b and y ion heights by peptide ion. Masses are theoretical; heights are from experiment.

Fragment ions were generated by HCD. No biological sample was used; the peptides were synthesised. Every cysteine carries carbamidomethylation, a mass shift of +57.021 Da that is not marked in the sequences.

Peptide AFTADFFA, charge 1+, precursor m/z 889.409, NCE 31
219.113	999	b2
237.123	505	y2
320.160	838	b3
391.198	193	b4
506.225	763	b5
653.293	322	b6

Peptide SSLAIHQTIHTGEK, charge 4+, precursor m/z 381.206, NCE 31
147.113	450	y1
175.071	270	b2
276.155	70	y2
286.145	170	y5²⁺
333.177	220	y3
350.849	320	y9³⁺
359.193	20	b4
388.544	130	y10³⁺
393.211	20	y7²⁺
412.223	120	y11³⁺
434.225	490	y4
449.917	60	y12³⁺
457.241	60	y8²⁺
525.770	999	y9²⁺
571.283	370	y5
582.312	150	y10²⁺
609.336	90	b6
617.831	290	y11²⁺
684.367	140	y6
785.415	320	y7
913.474	270	y8
1050.533	70	y9

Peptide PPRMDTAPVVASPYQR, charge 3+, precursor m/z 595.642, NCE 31
175.119	90	y1
282.150	160	y4²⁺
299.144	40	b5²⁺
325.666	50	y5²⁺
349.668	40	b6²⁺
385.187	260	b7²⁺
433.713	789	b8²⁺
466.241	60	y3
483.247	420	b9²⁺
508.780	70	y9²⁺
532.781	170	b10²⁺
563.294	559	y4
568.300	60	b11²⁺
597.281	70	b5
650.326	639	y5
698.329	70	b6
721.363	999	y6
769.366	869	b7
820.431	759	y7
844.433	50	y15²⁺
919.500	180	y8
965.487	470	b9
1016.552	120	y9
1064.556	60	b10
1135.593	30	b11

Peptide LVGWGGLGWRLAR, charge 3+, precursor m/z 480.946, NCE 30
175.119	30	y1
213.160	60	b2
464.777	10	y8²⁺
493.288	120	y9²⁺
586.328	60	y10²⁺
614.839	999	y11²⁺
664.373	130	y12²⁺

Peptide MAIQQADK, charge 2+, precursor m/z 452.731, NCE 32
147.113	350	y1
203.085	739	b2
262.140	150	y2
295.151	10	y5²⁺
316.169	90	b3
333.177	280	y3
351.693	100	y6²⁺
461.235	410	y4
589.294	559	y5
702.378	979	y6
773.415	999	y7

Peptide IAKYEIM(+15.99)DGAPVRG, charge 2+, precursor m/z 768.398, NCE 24
185.128	50	b2
232.140	70	y2
313.223	150	b3
428.262	370	y4
476.287	240	b4
499.299	60	y5
556.320	340	y6
605.329	180	b5
671.347	130	y7
676.337	999	y12²⁺
711.856	320	y13²⁺
718.413	180	b6
730.882	100	b13²⁺
818.383	230	y8
865.449	50	b7
931.467	230	y9
980.476	160	b8
1037.497	20	b9
1060.509	370	y10
1108.534	180	b10
1223.573	569	y11
1304.656	20	b12
1351.667	60	y12
1422.705	20	y13

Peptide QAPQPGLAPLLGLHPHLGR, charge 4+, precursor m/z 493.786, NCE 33
175.119	80	y1
200.103	40	b2
232.140	70	y2
241.645	10	y4²⁺
290.172	120	y5²⁺
297.156	70	b3
345.224	80	y3
358.701	110	y6²⁺
403.912	380	y11³⁺
415.243	20	y7²⁺
425.214	270	b4
443.754	230	y8²⁺
482.283	100	y4
500.296	709	y9²⁺
516.644	20	y15³⁺
556.838	340	y10²⁺
579.336	989	y5
605.364	999	y11²⁺
640.883	180	y12²⁺
692.373	260	b7
716.395	340	y6
725.936	20	y14²⁺
763.410	100	b8
774.462	50	y15²⁺
829.479	70	y7
886.501	350	y8
999.585	210	y9
1112.669	50	y10
1209.721	20	y11

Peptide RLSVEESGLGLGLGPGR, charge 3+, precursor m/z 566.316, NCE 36
165.100	10	y3²⁺
175.119	80	y1
232.140	10	y2
270.192	10	b2
329.193	150	y3
357.224	20	b3
357.693	10	b6²⁺
386.215	649	y4
429.719	10	b8²⁺
456.293	110	b4
499.299	210	y5
514.772	20	b10²⁺
556.320	999	y6
585.336	200	b5
669.404	150	y7
714.378	130	b6
726.426	480	y8
801.410	50	b7
839.510	30	y9
858.432	599	b8
896.531	40	y10
971.516	70	b9
983.563	20	y11
1028.537	440	b10
1198.643	90	b12

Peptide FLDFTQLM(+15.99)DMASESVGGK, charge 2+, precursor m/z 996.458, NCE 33
147.113	170	y1
204.134	130	y2
261.160	999	b2
360.224	230	y4
376.187	919	b3
433.208	50	y9²⁺
447.256	450	y5
523.255	60	b4
576.299	180	y6
624.303	100	b5
663.331	490	y7
734.368	450	y8
752.361	120	b6
865.408	390	y9
980.435	470	y10
1127.471	430	y11
1240.555	330	y12
1368.613	120	y13
1469.661	140	y14
1731.760	20	y16

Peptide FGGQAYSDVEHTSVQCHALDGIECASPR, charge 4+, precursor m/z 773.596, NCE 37
175.119	214	y1
205.097	714	b2
262.119	214	b3
272.172	214	y2
359.204	143	y3
390.177	143	b4
430.241	143	y4
590.271	428	y5
663.317	214	y12²⁺
719.314	428	y6
823.369	71	y22³⁺
832.398	143	y7
889.420	999	y8
900.412	143	y16²⁺
901.403	143	y24³⁺
950.936	214	y17²⁺
1004.447	714	y9
1019.465	143	y18²⁺
1083.986	71	y19²⁺
1117.531	714	y10
1133.521	71	y20²⁺
1188.568	500	y11
1234.550	143	y22²⁺
1325.627	143	y12

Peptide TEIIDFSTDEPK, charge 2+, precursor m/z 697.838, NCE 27
231.098	999	b2
244.166	120	y2
344.182	470	b3
373.208	30	y3
457.266	50	b4
488.235	20	y4
572.293	40	b5
582.793	40	y10²⁺
589.283	50	y5
676.315	160	y6
719.361	10	b6
823.383	220	y7
938.410	719	y8
1051.494	619	y9
1164.578	380	y10

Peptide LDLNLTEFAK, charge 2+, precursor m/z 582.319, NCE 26
147.113	90	y1
218.150	100	y2
229.118	719	b2
342.202	150	b3
365.218	160	y3
411.721	10	y7²⁺
456.245	200	b4
468.263	200	y8²⁺
494.261	180	y4
569.329	90	b5
595.309	819	y5
708.393	659	y6
822.436	999	y7
935.520	899	y8
946.488	30	b8
1050.547	579	y9

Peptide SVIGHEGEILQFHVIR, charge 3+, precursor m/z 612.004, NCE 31
175.119	244	y1
187.108	404	b2
262.669	213	y4²⁺
288.203	202	y2
300.192	21	b3
336.203	149	y5²⁺
387.271	287	y3
400.232	32	y6²⁺
456.774	159	y7²⁺
461.735	32	b9²⁺
494.272	85	b5
513.316	85	y8²⁺
524.330	648	y4
606.348	276	y10²⁺
670.870	213	y11²⁺
671.399	999	y5
724.370	32	b13²⁺
739.399	404	y12²⁺
767.910	510	y13²⁺
799.457	839	y6
809.379	574	b8
824.452	351	y14²⁺
830.446	32	b15²⁺
912.541	351	y7
922.463	617	b9
1025.625	96	y8
1035.547	191	b10
1163.605	85	b11
1211.690	266	y10
1310.674	64	b12
1340.732	181	y11